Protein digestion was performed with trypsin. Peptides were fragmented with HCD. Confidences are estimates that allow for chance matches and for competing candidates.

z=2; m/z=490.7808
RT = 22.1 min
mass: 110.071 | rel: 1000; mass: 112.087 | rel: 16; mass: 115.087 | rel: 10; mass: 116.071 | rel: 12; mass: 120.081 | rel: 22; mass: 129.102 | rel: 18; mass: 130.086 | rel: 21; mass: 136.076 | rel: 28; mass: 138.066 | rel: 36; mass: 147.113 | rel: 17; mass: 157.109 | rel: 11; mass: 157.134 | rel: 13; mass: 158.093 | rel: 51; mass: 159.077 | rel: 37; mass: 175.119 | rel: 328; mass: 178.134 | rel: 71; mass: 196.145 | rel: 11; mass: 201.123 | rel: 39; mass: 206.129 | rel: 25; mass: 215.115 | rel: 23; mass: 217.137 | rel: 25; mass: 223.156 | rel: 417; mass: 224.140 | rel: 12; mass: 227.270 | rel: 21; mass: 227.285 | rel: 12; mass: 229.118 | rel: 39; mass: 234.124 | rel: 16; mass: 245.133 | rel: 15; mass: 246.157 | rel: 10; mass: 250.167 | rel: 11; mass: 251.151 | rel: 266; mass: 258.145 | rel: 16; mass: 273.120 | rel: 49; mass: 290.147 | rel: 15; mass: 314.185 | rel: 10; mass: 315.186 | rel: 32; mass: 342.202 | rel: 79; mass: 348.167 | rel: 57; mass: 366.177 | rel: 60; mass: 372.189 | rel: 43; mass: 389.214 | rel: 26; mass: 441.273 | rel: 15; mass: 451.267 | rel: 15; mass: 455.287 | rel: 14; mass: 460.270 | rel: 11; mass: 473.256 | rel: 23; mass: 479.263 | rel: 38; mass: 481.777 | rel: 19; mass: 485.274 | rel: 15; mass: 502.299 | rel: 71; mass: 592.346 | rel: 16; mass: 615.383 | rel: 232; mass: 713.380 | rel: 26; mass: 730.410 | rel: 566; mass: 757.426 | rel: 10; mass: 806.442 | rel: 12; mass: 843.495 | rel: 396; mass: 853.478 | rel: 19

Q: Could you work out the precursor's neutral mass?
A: It comes to 979.547 Da, via (m/z − 1.00728) × 2.

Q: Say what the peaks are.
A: 110.071 imm H, 112.087 imm R-NH3, 157.109 y1-H2O, 158.093 y1-NH3, 175.119 y1, 201.123 internal-LD-CO, 223.156 a2, 229.118 internal-LD, 251.151 b2, 273.120 y2-NH3, 290.147 y2, 342.202 internal-LDI, 348.167 b3-H2O, 366.177 b3, 372.189 y3-NH3, 389.214 y3, 441.273 internal-DIIV, 451.267 a4, 455.287 internal-LDII, 479.263 b4, 481.777 precursor-H2O++, 485.274 y4-NH3, 502.299 y4, 592.346 b5, 615.383 y5, 713.380 y6-NH3, 730.410 y6, 806.442 b7, 843.495 y7

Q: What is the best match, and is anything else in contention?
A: HLDIIVDR (secure, 99%)

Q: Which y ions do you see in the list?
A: y1, y2, y3, y4, y5, y6 and y7.

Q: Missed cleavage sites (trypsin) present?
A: No missed sites.

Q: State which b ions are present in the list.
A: b2, b3, b4, b5 and b7.